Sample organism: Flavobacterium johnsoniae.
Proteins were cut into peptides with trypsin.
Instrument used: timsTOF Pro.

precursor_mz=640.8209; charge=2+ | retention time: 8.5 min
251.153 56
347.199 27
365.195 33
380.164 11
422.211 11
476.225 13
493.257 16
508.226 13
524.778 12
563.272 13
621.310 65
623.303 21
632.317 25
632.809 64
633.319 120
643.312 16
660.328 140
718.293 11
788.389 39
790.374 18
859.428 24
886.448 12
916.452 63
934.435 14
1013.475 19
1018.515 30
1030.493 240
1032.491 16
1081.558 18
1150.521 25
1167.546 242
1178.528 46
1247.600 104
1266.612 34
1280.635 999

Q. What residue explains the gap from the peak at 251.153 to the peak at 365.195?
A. The match is asparagine (N): gap 114.042, residue mass 114.043.

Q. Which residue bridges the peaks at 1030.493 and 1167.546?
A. The gap comes to 137.053. The residue that fits is histidine (H), residue mass 137.059.

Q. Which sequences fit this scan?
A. LHNGAQPTDTAR - confident, 99%

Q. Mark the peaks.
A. 251.153 b2 | 347.199 y3 | 365.195 b3 | 422.211 b4 | 476.225 b5-NH3 | 493.257 b5 | 563.272 y5 | 621.310 b6 | 632.317 parent-NH3^2+ | 643.312 y6-NH3 | 660.328 y6 | 788.389 y7 | 859.428 y8 | 916.452 y9 | 934.435 b9 | 1013.475 y10-NH3 | 1030.493 y10 | 1150.521 y11-NH3 | 1167.546 y11 | 1280.635 parent

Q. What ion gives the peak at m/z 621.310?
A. That peak, m/z 621.310, is b6: the first 6 residues (LHNGAQ), charge 1+.

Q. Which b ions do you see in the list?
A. b2, b3, b4, b5, b6 and b9.

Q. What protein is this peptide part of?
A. Small ribosomal subunit protein bS16 (rpsP, A5FKD9), residues 60 to 71.

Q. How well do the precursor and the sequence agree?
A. Calculated m/z 640.8207 implies an error of +0.3 ppm.